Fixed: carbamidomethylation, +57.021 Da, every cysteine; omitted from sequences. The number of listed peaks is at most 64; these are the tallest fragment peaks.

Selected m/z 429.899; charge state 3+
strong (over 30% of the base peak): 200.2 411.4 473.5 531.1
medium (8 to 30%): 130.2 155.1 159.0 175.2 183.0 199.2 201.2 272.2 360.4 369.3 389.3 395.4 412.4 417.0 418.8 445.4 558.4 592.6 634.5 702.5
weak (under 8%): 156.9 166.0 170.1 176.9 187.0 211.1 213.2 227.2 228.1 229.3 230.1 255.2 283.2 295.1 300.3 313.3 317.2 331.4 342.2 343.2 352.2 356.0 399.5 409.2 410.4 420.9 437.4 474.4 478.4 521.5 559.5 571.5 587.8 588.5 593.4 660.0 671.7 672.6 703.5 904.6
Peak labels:
* 175.2 = y1
* 200.2 = a2
* 211.1 = b2-NH3
* 228.1 = b2
* 331.4 = y2
* 360.4 = y6²⁺
* 417.0 = y7²⁺
* 473.5 = y8²⁺
* 531.1 = y4 or y9²⁺
Possible sequences:
1. NLDLIMGAERR 99%
Mods: none
Intensity explained: 29%
Bond coverage: 6 of 10
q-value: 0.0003
Protein match: Septum site-determining protein MinD (minD, A0A1S1P9K6)
Position in protein: 45-55
Taxon: Methylorubrum extorquens
Precursor neutral mass: 1286.675 Da
Order taken from the database: N1-L2, M6-E9

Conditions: Species of origin: Methylorubrum extorquens PA1. Sample conditions: strain: PA1; material: bacterial cells. Protease for the digest: trypsin. Data were collected with HCD fragmentation on Orbitrap Fusion. Low-resolution MS/MS; allow 0.5 m/z on fragment masses.